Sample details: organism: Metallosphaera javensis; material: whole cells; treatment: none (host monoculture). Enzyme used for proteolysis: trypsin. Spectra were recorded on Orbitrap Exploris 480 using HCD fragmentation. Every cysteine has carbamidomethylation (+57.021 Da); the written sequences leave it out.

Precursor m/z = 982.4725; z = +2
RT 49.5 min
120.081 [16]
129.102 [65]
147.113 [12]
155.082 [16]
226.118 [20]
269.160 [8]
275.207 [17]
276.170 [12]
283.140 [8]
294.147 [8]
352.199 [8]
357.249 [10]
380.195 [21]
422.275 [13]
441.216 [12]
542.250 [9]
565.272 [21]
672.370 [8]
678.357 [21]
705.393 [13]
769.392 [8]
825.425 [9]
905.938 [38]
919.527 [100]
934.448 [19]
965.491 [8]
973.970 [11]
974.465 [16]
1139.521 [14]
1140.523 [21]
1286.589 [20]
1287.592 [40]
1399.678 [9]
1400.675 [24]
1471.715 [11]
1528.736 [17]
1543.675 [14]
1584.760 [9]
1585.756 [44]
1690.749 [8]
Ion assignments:
mz,ion
120.081,F immonium
129.102,y1-H2O
147.113,y1
155.082,b2
275.207,y2
283.140,GPQ internal
352.199,a4
380.195,b4
422.275,y3
565.272,b7
678.357,b8
825.425,b9
1139.521,y9
1286.589,y10
1399.678,y11
1584.760,y14
Possible identities:
1. PGPQGGAIFSNEEEEFKK: 0.90
PTMs: none; Elemental formula: C87H130N22O30; Theoretical neutral mass: 1962.9323 Da; Error: -1.0 ppm; Cleavages seen: 8 of 17; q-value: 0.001; Residues whose order the peaks leave open: P1-G2, P3-Q4, G5-A7, S10-E15